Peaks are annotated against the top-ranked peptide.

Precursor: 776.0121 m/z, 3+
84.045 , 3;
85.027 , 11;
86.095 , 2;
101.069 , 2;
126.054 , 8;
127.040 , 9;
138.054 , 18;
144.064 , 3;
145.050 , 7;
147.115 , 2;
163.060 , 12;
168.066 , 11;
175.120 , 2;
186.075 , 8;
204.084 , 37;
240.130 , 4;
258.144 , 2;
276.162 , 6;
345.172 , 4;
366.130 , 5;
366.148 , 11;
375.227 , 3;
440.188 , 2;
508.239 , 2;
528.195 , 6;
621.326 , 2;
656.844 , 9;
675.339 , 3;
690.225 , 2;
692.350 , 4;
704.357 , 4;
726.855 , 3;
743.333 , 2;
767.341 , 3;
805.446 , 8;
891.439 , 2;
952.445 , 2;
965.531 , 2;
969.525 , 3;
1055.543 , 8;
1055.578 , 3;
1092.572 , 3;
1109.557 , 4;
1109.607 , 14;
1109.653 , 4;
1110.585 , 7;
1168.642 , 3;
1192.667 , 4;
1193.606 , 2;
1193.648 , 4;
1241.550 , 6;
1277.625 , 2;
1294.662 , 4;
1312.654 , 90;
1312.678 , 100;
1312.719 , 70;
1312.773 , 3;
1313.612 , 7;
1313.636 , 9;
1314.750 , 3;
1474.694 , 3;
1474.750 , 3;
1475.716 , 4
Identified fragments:
- y1, 175.120
- y2, 276.162
- y8, 965.531
- b3, 258.144
- b4, 345.172
- b5, 508.239
- b6, 621.326
- b3-H2O, 240.130
- HexNAc fragment oxonium, 138.054
- HexNAc fragment oxonium, 144.064
- HexNAc-2H2O oxonium, 168.066
- HexNAc-H2O oxonium, 186.075
- HexNAc oxonium, 204.084
- Hex2HexNAc oxonium, 528.195
- Y1(2+), 656.844
- Y0, 1109.607
- Y1, 1312.678
- immonium L/I, 86.095
Match: GSLSYLN[Glycan:HexNAc2Hex5]VTR
How sure: fairly high, 90%
PTMs: an N-glycan of composition HexNAc2Hex5 on N7 | Formula: C94H156N16O51 | Bonds covered: 7 of 9 | Protein: Cathepsin D (CTSD, P07339) | Location: 257-266 | Organism: Homo sapiens

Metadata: Taxon: Homo sapiens. Sample conditions: strain: 414C2 induced pluripotent stem cell line; material: cells. Cleavage enzyme: trypsin. Instrument for these spectra: TripleTOF 5600.